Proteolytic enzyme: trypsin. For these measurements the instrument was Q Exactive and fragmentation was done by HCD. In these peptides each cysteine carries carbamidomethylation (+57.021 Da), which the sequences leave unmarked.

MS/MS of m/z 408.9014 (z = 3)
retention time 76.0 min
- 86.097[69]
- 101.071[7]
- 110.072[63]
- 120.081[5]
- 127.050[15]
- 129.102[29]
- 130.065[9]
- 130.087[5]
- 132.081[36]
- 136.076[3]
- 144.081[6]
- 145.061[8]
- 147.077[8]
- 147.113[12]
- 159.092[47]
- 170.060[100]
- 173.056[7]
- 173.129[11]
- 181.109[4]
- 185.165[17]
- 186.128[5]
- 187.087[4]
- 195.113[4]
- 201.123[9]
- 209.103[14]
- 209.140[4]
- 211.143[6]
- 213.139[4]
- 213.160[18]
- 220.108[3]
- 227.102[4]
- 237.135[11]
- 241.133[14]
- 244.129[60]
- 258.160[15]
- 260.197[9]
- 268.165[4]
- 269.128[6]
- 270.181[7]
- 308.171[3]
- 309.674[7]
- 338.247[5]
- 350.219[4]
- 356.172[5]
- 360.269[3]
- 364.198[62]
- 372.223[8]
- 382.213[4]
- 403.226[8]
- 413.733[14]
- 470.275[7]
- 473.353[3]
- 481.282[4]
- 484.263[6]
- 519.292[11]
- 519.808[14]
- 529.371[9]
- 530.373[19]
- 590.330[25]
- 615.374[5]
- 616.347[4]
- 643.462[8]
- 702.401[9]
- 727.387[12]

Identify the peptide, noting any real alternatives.
WVLVHAFKPQ
Assignment confidence: 99%

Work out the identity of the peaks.
86.097 is imm(L/I), 110.072 is imm(H), 364.198 is y6(2+), 244.129 is y2, 159.092 is imm(W), 590.330 is y5, 213.160 is internal VL, 185.165 is internal VL-CO, 258.160 is a2, 413.733 is y7(2+), 209.103 is internal HA, 519.808 is y9(2+), 727.387 is y6, 519.292 is y4, 237.135 is internal VH, 372.223 is y3, 403.226 is parent-NH3(3+), 147.077 is y1, 470.275 is y8(2+), 101.071 is imm(Q), 484.263 is internal HAFK, 120.081 is imm(F), 356.172 is internal HAF, 350.219 is internal LVH, 227.102 is y2-NH3, 181.109 is internal HA-CO, 209.140 is internal VH-CO, 308.171 is internal VHA

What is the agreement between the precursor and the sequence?
m/z (calc) = 408.9011; error = +0.7 ppm.

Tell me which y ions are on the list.
y1, y2, y3, y4, y5, y6, y7, y8 and y9.

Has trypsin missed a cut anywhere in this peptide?
The peptide contains none.

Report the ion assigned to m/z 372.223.
Peak m/z 372.223 -> y3: the last 3 residues (KPQ), charge 1+.